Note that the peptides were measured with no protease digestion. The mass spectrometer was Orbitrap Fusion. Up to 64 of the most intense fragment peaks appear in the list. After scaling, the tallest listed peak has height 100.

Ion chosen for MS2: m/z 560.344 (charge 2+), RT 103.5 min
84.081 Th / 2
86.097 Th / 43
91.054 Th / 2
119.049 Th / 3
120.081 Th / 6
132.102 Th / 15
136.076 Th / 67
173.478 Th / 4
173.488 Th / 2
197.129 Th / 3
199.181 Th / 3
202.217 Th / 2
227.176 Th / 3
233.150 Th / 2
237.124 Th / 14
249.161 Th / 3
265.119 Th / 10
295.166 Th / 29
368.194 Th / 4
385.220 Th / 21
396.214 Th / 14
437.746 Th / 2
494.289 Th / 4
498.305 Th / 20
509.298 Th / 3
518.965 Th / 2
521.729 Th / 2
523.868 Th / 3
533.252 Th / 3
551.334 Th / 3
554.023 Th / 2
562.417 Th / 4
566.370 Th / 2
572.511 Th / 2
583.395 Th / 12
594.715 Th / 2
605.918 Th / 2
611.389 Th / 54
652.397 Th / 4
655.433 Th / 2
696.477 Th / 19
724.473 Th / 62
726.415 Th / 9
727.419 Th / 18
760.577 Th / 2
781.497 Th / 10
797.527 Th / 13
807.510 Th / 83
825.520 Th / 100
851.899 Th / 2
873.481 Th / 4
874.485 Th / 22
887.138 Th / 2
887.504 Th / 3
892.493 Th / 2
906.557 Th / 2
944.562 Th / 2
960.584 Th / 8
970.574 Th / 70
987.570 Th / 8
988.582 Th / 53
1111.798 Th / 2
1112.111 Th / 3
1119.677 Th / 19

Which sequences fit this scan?
RLDLLITYL
Match probability: 0.99

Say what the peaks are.
132.102 [y1]; 295.166 [y2]; 396.214 [y3]; 509.298 [y4]; 385.220 [b3]; 498.305 [b4]; 611.389 [b5]; 724.473 [b6]; 825.520 [b7]; 988.582 [b8]; 368.194 [b3-NH3]; 807.510 [b7-H2O]; 970.574 [b8-H2O]; 583.395 [a5]; 696.477 [a6]; 797.527 [a7]; 960.584 [a8]; 551.334 [prec-H2O^2]; 1119.677 [prec]; 199.181 [int. LL-CO]; 227.176 [int. LL]; 237.124 [int. TY-CO]; 265.119 [int. TY]; 86.097 [imm. L/I]; 136.076 [imm. Y]

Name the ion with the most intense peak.
The peak at m/z 825.520 is b7: the first 7 residues (RLDLLIT), charge 1+.

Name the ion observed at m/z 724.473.
You are looking at b6 at m/z 724.473, which corresponds to the first 6 residues (RLDLLI), charge 1+.

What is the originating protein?
Caspase-8 (CASP8, Q14790), residues 71 to 79.

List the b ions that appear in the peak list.
b3, b4, b5, b6, b7 and b8.